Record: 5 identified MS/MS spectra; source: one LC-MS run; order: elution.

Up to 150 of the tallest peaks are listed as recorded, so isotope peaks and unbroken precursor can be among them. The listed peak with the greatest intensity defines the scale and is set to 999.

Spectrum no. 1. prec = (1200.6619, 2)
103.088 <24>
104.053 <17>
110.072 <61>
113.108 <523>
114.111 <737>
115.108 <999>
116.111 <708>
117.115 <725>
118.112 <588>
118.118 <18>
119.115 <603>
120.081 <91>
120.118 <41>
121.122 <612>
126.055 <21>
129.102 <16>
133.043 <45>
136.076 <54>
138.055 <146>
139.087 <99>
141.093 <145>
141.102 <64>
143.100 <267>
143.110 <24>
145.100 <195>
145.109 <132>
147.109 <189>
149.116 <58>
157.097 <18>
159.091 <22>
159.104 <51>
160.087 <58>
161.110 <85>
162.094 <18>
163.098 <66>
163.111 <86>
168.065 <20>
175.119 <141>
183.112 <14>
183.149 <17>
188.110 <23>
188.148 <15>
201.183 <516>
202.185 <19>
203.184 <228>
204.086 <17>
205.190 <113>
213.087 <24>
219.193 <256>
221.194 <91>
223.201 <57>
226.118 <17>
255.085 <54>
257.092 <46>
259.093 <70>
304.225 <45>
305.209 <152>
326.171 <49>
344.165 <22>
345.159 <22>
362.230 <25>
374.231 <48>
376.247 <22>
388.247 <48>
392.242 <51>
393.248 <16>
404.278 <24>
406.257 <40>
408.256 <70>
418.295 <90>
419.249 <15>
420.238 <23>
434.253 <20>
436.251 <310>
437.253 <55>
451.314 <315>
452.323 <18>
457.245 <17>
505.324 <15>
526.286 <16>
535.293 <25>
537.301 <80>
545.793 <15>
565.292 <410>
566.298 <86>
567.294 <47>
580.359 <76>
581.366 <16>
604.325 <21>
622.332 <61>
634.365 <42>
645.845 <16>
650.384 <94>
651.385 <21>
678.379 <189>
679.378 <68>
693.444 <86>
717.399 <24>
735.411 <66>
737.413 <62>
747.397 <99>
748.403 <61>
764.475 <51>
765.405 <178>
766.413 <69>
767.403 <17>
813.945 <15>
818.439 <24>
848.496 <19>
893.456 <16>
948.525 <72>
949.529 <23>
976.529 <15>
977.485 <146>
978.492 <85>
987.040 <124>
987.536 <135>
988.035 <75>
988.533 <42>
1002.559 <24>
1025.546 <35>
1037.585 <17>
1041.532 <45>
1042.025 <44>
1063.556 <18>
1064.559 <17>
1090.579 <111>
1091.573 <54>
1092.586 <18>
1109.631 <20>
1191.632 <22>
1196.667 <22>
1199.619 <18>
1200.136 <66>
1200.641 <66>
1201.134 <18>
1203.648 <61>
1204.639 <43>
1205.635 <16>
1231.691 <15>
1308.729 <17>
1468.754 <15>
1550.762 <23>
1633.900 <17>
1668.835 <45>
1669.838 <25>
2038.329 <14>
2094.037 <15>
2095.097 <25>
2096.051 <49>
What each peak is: y(1) = 451.314, y(2) = 580.359, y(3) = 693.444, y(4) = 764.475, y(6) = 1037.585, y(9) = 1308.729, y(12) = 1633.900, b(1) = 436.251, b(2) = 565.292, b(3) = 678.379, b(4) = 765.405, b(6) = 977.485, b(7) = 1090.579, b(8) = 1203.648, b(4)-H2O = 747.397, a(1) = 408.256, a(2) = 537.301, a(3) = 650.384, a(4) = 737.413, internal PDL = 326.171, internal AC[Carbamidomethyl]L = 345.159, internal PDLIS = 526.286, M immonium = 104.053, C(cam) immonium = 133.043, tag ion = 305.209, tag reporter = 113.108, tag reporter = 114.111, tag reporter = 115.108, tag reporter = 116.111, tag reporter = 117.115, tag reporter = 118.112, tag reporter = 118.118, tag reporter = 119.115, tag reporter = 120.118, tag reporter = 121.122, b(1) isotope = 437.253, b(2) isotope = 566.298, y(2) isotope = 581.366, a(3) isotope = 651.385, b(3) isotope = 679.378, b(4)-H2O isotope = 748.403, b(4) isotope = 766.413, b(6) isotope = 978.492, b(7) isotope = 1091.573, b(7) 2nd isotope = 1092.586
Proposed sequence: [iTRAQ8plex]-MELSPDLISAC[Carbamidomethyl]LALEK[iTRAQ8plex] with an M+2 precursor [99%]

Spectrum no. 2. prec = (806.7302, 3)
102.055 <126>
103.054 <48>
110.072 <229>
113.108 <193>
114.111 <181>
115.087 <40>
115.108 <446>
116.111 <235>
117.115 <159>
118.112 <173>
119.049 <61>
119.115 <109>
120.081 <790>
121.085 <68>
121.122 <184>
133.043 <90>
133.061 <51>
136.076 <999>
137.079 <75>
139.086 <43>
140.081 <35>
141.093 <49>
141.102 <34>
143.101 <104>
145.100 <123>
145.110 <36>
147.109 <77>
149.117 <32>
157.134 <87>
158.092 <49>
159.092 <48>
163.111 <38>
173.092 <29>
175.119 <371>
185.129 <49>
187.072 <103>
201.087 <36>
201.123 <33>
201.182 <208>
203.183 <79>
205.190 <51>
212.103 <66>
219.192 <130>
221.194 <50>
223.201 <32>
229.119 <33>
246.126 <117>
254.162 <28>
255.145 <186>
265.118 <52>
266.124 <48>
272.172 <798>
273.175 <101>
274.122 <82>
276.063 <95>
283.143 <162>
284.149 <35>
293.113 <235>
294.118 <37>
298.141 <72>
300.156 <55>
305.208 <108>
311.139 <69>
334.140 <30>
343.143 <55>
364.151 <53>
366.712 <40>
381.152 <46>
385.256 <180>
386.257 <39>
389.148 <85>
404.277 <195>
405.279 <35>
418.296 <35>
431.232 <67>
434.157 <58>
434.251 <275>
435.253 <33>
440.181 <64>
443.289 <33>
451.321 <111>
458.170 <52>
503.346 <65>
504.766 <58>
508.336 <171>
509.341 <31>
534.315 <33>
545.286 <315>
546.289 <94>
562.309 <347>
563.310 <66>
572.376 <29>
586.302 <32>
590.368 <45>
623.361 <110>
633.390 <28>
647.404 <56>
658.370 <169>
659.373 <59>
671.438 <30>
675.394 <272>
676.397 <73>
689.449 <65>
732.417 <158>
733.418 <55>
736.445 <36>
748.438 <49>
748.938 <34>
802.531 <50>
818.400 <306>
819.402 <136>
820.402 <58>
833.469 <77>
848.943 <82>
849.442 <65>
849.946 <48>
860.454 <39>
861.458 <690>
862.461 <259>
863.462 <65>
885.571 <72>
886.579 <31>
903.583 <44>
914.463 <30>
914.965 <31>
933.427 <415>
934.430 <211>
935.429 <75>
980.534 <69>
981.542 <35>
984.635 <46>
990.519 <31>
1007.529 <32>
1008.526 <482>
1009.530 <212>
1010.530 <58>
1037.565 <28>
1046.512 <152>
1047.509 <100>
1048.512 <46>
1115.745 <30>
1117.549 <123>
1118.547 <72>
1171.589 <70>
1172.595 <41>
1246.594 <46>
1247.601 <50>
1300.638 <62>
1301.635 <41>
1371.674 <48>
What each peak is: y(1) = 175.119, y(2) = 272.172, y(3) = 385.256, y(4) = 545.286, y(5) = 658.370, y(6) = 818.400, y(7) = 933.427, y(8) = 1046.512, y(9) = 1117.549, y(10) = 1246.594, b(1) = 434.251, b(2) = 562.309, b(3) = 675.394, b(4) = 732.417, b(5) = 861.458, b(6) = 1008.526, b(7) = 1171.589, b(8) = 1300.638, b(9) = 1371.674, y(1)-NH3 = 158.092, y(2)-H2O = 254.162, y(2)-NH3 = 255.145, b(6)-H2O = 990.519, a(2) = 534.315, a(3) = 647.404, a(5) = 833.469, a(6) = 980.534, internal AL-CO = 157.134, internal EA-CO = 173.092, internal AL = 185.129, internal GE = 187.072, internal EA = 201.087, internal LD-CO = 201.123, internal LD = 229.119, internal C[Carbamidomethyl]L-CO = 246.126, internal YE-CO = 265.118, internal C[Carbamidomethyl]L = 274.122, internal DC[Carbamidomethyl] = 276.063, internal FY-CO = 283.143, internal YE = 293.113, internal LGE = 300.156, internal FY = 311.139, internal GEF = 334.140, internal YEA = 364.151, internal LDC[Carbamidomethyl] = 389.148, internal EFY = 440.181, E immonium = 102.055, C(cam) immonium = 133.043, Y immonium = 136.076, tag reporter = 113.108, tag reporter = 114.111, tag reporter = 115.108, tag reporter = 116.111, tag reporter = 117.115, tag reporter = 118.112, tag reporter = 119.115, tag reporter = 121.122, Y immonium isotope = 137.079, y(2) isotope = 273.175, internal FY-CO isotope = 284.149, internal YE isotope = 294.118, y(3) isotope = 386.257, b(1) isotope = 435.253, y(4) isotope = 546.289, b(2) isotope = 563.310, y(5) isotope = 659.373, b(3) isotope = 676.397, b(4) isotope = 733.418, y(6) isotope = 819.402, y(6) 2nd isotope = 820.402, b(5) isotope = 862.461, b(5) 2nd isotope = 863.462, y(7) isotope = 934.430, y(7) 2nd isotope = 935.429, a(6) isotope = 981.542, b(6) isotope = 1009.530, b(6) 2nd isotope = 1010.530, y(8) isotope = 1047.509, y(8) 2nd isotope = 1048.512, y(9) isotope = 1118.547, b(7) isotope = 1172.595, y(10) isotope = 1247.601, b(8) isotope = 1301.635
Proposed sequence: [iTRAQ8plex]-EQLGEFYEALDC[Carbamidomethyl]LC[Carbamidomethyl]IPR with an M+1 precursor [99%]

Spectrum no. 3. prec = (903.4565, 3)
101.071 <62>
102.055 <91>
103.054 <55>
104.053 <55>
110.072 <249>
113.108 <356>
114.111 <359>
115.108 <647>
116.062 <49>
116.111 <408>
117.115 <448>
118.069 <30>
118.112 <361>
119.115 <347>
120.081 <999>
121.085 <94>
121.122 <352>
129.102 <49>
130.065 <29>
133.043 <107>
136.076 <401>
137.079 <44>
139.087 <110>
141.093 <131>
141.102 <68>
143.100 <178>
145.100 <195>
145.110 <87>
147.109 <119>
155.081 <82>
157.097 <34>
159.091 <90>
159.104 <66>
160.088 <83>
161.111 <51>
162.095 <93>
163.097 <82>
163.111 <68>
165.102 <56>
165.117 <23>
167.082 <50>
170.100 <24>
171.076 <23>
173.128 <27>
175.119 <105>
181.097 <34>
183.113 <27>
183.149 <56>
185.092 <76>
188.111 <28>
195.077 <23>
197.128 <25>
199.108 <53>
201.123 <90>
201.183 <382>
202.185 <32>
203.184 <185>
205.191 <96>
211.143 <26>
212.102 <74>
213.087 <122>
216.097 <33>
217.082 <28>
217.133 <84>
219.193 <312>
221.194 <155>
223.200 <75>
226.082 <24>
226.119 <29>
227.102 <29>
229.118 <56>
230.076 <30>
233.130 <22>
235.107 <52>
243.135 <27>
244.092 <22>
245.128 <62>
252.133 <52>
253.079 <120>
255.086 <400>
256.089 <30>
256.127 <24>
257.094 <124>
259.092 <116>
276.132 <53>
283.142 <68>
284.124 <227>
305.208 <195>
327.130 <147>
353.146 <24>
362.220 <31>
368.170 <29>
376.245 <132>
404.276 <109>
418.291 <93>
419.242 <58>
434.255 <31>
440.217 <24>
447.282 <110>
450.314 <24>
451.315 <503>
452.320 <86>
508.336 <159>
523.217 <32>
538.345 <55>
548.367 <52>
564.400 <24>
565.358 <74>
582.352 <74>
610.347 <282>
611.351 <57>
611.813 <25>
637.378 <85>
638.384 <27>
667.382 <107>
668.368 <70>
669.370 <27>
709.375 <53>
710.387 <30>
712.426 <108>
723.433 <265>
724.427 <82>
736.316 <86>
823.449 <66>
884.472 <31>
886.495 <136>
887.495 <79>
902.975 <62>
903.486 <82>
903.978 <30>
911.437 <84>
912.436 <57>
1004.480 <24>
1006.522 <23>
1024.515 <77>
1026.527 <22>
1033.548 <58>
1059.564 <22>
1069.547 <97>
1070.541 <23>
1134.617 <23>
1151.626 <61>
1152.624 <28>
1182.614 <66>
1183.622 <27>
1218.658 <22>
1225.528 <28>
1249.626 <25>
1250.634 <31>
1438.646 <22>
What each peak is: y(1) = 451.315, y(2) = 565.358, y(3) = 712.426, y(7) = 1151.626, y(12)++ = 911.437, b(1) = 376.245, b(2) = 447.282, b(3) = 610.347, b(4) = 723.433, b(5) = 886.495, b(6) = 1033.548, b(7) = 1134.617, b(8) = 1249.626, a(3) = 582.352, internal PDN = 327.130, internal YIY = 440.217, C(cam) immonium = 133.043, Y immonium = 136.076, tag ion = 305.208, tag reporter = 113.108, tag reporter = 114.111, tag reporter = 115.108, tag reporter = 116.111, tag reporter = 117.115, tag reporter = 118.112, tag reporter = 119.115, tag reporter = 121.122, Y immonium isotope = 137.079, y(1) isotope = 452.320, b(3) isotope = 611.351, b(5) isotope = 887.495, y(7) isotope = 1152.624, b(8) isotope = 1250.634
Proposed sequence: [iTRAQ8plex]-AAYIYFTDFC[Carbamidomethyl]PDNLFNK[iTRAQ8plex] with an M+1 precursor [98%]

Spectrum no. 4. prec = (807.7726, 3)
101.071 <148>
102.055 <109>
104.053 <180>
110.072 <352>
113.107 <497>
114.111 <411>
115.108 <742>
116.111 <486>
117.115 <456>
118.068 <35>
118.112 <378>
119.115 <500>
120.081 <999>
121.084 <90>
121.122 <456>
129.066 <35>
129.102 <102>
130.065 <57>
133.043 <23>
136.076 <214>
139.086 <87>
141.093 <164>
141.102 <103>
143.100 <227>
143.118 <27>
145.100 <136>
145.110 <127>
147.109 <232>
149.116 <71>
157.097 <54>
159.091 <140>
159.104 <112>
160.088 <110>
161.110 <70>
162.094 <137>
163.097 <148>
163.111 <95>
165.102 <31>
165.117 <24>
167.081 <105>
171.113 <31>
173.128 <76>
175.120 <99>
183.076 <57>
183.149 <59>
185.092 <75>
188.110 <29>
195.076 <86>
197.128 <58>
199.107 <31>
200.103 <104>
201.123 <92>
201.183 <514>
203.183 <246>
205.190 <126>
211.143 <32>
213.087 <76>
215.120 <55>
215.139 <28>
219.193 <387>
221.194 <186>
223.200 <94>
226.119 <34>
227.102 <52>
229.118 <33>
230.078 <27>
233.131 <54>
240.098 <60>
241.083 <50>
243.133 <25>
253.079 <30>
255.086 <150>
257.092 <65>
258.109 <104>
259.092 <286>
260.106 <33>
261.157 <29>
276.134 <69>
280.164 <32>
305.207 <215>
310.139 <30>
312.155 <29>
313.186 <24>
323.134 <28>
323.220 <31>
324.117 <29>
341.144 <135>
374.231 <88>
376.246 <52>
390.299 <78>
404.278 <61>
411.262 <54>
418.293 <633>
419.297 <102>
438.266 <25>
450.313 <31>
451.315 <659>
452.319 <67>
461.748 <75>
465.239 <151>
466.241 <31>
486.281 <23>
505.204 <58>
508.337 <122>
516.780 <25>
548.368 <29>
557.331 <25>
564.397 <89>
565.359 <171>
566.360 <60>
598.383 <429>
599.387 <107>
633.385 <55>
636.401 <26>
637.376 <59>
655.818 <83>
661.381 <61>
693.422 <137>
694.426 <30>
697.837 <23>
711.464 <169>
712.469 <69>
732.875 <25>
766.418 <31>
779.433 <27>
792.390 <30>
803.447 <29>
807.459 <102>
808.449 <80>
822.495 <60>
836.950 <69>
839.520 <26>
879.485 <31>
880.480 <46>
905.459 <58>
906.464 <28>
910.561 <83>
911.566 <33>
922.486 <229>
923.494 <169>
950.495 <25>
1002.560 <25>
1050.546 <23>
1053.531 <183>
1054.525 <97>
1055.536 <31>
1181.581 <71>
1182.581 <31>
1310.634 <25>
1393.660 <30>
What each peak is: y(1) = 451.315, y(2) = 598.383, y(3) = 711.464, y(4) = 839.520, y(5) = 910.561, b(1) = 418.293, b(2) = 565.359, b(3) = 693.422, b(5) = 922.486, b(6) = 1053.531, b(7) = 1181.581, b(8) = 1310.634, y(4)-NH3 = 822.495, b(5)-NH3 = 905.459, b(9)-H2O = 1393.660, a(1) = 390.299, internal AQL = 313.186, internal FQND = 505.204, Q immonium = 101.071, E immonium = 102.055, M immonium = 104.053, tag ion = 305.207, tag reporter = 113.107, tag reporter = 114.111, tag reporter = 115.108, tag reporter = 116.111, tag reporter = 117.115, tag reporter = 118.112, tag reporter = 119.115, tag reporter = 121.122, b(1) isotope = 419.297, y(1) isotope = 452.319, b(2) isotope = 566.360, y(2) isotope = 599.387, b(3) isotope = 694.426, y(3) isotope = 712.469, b(5)-NH3 isotope = 906.464, y(5) isotope = 911.566, b(5) isotope = 923.494, b(7) isotope = 1182.581
Proposed sequence: [iTRAQ8plex]-IFQNDMQETVAQLFK[iTRAQ8plex] with an M+1 precursor [99%]

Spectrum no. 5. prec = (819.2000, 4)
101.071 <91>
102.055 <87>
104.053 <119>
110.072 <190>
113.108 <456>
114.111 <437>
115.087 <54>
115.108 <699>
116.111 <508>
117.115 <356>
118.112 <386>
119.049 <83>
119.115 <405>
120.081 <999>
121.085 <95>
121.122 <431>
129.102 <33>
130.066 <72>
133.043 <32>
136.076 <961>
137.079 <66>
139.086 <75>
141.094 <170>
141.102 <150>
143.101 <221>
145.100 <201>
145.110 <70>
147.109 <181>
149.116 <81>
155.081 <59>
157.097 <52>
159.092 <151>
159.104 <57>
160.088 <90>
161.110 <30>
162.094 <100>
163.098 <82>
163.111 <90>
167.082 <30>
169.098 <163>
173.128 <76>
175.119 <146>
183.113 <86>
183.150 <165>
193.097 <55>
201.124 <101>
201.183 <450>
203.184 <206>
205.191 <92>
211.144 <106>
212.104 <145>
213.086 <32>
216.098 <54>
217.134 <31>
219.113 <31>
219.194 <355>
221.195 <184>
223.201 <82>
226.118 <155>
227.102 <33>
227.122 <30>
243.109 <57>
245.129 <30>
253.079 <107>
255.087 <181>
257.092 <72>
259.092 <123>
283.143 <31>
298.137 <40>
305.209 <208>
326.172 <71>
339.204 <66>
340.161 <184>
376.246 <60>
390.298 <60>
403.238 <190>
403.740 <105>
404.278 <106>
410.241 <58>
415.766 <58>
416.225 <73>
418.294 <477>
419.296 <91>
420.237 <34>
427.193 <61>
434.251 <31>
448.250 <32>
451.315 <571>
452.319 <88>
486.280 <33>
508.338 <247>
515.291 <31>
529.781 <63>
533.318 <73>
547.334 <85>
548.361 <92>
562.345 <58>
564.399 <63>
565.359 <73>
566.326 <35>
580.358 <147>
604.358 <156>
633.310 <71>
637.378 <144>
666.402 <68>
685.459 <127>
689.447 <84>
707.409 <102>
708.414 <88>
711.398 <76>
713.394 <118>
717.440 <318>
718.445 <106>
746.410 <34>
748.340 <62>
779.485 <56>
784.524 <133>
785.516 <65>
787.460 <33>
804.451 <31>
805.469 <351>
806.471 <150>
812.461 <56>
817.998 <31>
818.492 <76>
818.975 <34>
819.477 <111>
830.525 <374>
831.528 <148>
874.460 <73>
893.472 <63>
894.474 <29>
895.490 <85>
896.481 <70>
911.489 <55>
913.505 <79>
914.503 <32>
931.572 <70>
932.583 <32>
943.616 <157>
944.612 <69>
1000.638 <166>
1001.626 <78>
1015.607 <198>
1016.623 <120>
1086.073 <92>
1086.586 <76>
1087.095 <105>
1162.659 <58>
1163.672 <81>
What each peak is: y(1) = 451.315, y(2) = 508.338, y(3) = 637.378, y(5) = 805.469, y(5)++ = 403.238, y(7) = 1015.607, b(1) = 418.294, b(2) = 547.334, b(3) = 604.358, b(4) = 717.440, b(5) = 830.525, b(6) = 943.616, b(7) = 1000.638, y(5)-H2O = 787.460, a(1) = 390.298, a(4) = 689.447, internal PAE = 298.137, internal PNQ = 340.161, internal SPNQ = 427.193, Q immonium = 101.071, E immonium = 102.055, Y immonium = 136.076, tag ion = 305.209, tag reporter = 113.108, tag reporter = 114.111, tag reporter = 115.108, tag reporter = 116.111, tag reporter = 117.115, tag reporter = 118.112, tag reporter = 119.115, tag reporter = 121.122, Y immonium isotope = 137.079, y(5)++ isotope = 403.740, b(1) isotope = 419.296, y(1) isotope = 452.319, b(4) isotope = 718.445, y(5) isotope = 806.471, b(5) isotope = 831.528, b(6) isotope = 944.612
Proposed sequence: [iTRAQ8plex]-LEGLLLGYGSNVSPNQYFPLPAEGK[iTRAQ8plex] with an M+2 precursor [90%]; else [iTRAQ8plex]-LEGLLLGYGSNVSPN[Deamidated]QYFPLPAEGK[iTRAQ8plex] with an M+1 precursor [5%]
The 1 Da shift has two readings: isotope or deamidation.

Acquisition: The origin of the sample is Homo sapiens. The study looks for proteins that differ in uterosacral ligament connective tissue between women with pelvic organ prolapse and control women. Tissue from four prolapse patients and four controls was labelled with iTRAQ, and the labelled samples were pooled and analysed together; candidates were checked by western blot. Experimental condition: material: uterosacral ligament connective tissue. Digestion: trypsin. Data were collected on Q Exactive.